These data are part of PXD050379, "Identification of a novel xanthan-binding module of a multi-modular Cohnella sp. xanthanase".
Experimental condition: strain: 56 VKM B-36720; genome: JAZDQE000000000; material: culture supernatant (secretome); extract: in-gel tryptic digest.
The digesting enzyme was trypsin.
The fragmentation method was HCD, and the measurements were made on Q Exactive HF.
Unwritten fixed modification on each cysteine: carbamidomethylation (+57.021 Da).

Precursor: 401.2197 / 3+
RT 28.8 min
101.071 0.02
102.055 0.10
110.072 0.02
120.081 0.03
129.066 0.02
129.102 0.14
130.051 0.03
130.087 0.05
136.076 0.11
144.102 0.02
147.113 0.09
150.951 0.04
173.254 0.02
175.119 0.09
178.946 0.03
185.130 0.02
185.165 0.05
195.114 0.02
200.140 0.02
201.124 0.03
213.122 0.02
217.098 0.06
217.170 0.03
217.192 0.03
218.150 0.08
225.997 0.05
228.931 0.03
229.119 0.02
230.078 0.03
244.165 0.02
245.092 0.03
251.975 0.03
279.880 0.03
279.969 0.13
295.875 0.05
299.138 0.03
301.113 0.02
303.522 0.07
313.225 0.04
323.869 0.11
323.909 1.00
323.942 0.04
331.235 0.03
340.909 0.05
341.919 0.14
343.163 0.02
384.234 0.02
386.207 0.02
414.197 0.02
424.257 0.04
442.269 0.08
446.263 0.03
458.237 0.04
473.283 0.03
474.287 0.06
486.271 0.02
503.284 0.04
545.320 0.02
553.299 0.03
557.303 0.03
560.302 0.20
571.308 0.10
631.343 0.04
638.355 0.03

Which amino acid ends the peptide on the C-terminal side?
K (lysine).

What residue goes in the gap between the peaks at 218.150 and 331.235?
The gap equals 113.085 and corresponds to leucine or isoleucine (L/I), which has a residue mass of 113.084.

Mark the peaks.
y1 at 147.113 | y2 at 218.150 | y3 at 331.235 | y4 at 446.263 | y5 at 503.284 | y6 at 560.302 | y7 at 631.343 | b2 at 200.140 | b3 at 313.225 | b4 at 442.269 | b5 at 571.308 | y1-H2O at 129.102 | y1-NH3 at 130.087 | y2-NH3 at 201.124 | b4-H2O at 424.257 | b4-NH3(2+) at 213.122 | b5-H2O at 553.299 | internal-GGD at 230.078 | internal-AGGD at 301.113 | internal-GGDI at 343.163 | E immonium at 102.055

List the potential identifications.
KALEEAGGDIAK
Confidence in the match: secure

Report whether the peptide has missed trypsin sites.
The number of missed sites is 1: after K1.

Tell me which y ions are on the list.
y1, y2, y3, y4, y5, y6 and y7.

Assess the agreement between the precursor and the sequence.
We calculate m/z 401.2189, so the error is +1.9 ppm.